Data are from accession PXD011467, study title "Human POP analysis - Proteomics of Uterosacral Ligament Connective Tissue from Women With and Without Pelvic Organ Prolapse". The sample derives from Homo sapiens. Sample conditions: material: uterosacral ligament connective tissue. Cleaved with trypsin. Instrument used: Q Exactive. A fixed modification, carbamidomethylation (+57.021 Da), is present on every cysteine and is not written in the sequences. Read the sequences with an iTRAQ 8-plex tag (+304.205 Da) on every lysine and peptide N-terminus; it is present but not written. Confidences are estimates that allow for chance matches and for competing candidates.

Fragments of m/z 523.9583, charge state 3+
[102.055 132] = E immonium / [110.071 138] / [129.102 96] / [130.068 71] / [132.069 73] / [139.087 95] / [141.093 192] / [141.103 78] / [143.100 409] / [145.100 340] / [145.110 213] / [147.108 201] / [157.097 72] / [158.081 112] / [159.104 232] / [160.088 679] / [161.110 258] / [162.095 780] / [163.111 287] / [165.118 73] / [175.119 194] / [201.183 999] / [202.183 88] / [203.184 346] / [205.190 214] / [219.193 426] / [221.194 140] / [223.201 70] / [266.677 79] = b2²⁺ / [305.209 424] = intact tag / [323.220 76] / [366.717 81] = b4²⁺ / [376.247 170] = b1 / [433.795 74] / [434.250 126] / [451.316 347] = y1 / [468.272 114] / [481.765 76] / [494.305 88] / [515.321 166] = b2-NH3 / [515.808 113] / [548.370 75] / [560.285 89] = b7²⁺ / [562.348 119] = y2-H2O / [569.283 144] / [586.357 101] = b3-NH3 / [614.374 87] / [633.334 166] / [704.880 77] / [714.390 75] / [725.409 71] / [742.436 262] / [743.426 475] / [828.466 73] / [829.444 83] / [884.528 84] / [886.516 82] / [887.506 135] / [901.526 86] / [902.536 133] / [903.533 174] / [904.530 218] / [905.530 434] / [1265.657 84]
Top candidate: ARAEEEEK (confidence 0.90)
Modified residues: only the fixed ones; Molecular formula: C52[13C]14H112N18[15N]2O23; Precursor error: -5.7 ppm; Matched intensity: 14%; Bonds covered: 4 of 7; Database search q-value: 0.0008; Observed mass: 1568.853 Da